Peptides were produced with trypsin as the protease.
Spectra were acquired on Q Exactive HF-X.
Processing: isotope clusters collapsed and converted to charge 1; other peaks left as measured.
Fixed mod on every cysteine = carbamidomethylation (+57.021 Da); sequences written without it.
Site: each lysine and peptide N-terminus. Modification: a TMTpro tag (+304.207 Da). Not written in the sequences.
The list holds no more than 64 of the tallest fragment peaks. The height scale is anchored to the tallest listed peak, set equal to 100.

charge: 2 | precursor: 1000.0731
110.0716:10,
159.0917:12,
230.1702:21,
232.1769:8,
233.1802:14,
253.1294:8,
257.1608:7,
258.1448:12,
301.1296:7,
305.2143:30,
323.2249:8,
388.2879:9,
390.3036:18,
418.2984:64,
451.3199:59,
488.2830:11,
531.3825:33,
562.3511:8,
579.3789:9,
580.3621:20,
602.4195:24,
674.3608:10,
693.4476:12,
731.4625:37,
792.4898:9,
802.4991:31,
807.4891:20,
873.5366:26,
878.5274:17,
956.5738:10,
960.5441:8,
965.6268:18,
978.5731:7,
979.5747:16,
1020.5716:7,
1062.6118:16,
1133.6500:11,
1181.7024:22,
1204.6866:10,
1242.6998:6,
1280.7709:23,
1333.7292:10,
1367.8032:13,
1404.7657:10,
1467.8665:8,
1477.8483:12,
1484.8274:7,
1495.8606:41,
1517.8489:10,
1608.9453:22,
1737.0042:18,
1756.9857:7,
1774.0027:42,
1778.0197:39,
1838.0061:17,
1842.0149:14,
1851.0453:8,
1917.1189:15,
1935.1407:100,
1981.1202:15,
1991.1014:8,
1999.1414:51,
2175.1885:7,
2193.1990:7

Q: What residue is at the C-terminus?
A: K (lysine).

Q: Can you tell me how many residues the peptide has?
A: A total of 13 residues.

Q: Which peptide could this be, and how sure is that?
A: LLAEAAM[+15.9949]TANLEK - 0.99

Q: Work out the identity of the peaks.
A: y1 at 451.3199; y2 at 580.3621; y3 at 693.4476; y4 at 807.4891; y5 at 878.5274; y6 at 979.5747; b1 at 418.2984; b2 at 531.3825; b3 at 602.4195; b4 at 731.4625; b5 at 802.4991; b6 at 873.5366; b7 at 1020.5716; y2-H2O at 562.3511; y7-CH4SO at 1062.6118; y8-CH4SO at 1133.6500; y9-CH4SO at 1204.6866; y10-CH4SO at 1333.7292; y11-CH4SO at 1404.7657; y12-CH4SO at 1517.8489; b7-CH4SO at 956.5738; b10-CH4SO at 1242.6998; b12-CH4SO at 1484.8274; a1 at 390.3036; prec at 1999.1414; tag ion at 305.2143

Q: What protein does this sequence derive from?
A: long-chain-fatty-acid--CoA ligase (ACSL3, A0A9F2NR38), residues 549 to 561.

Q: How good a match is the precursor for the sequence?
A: The error is 0.0 ppm relative to the theoretical m/z of 1000.0731.

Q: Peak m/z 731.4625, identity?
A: m/z 731.4625, ion b4, the first 4 residues (LLAE), charge 1+.

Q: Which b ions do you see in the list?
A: b1, b2, b3, b4, b5, b6 and b7.